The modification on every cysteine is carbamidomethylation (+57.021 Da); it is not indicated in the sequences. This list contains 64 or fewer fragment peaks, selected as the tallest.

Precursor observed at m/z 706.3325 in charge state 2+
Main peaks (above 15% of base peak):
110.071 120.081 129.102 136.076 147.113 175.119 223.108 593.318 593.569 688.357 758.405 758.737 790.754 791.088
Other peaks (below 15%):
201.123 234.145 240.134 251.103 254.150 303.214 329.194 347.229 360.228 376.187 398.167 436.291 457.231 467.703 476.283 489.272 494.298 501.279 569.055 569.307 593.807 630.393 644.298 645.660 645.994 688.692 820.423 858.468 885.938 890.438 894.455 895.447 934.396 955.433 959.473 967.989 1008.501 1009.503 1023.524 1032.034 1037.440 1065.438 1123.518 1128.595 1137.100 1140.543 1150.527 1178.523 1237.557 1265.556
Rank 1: NWRPYCGMLSK (fairly confident, 90%)
Modified residues: only the fixed ones; Chemical formula: C62H94N18O16S2; Calculated monoisotopic mass: 1410.6537 Da; Cleavages seen: 5 of 10; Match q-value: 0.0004; Protein's organism: Homo sapiens
Annotation:
y1	147.113
y2	234.145
y3	347.229
y8	955.433
b3	457.231
b7	934.396
b7²⁺	467.703
b8	1065.438
b9	1178.523
b10	1265.556
y1-H2O	129.102
a8	1037.440
a9	1150.527
a10	1237.557
imm(Y)	136.076

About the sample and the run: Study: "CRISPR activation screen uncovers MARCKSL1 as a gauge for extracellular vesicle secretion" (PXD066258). The sample was taken from Homo sapiens. Protease for the digest: trypsin. These are HCD spectra.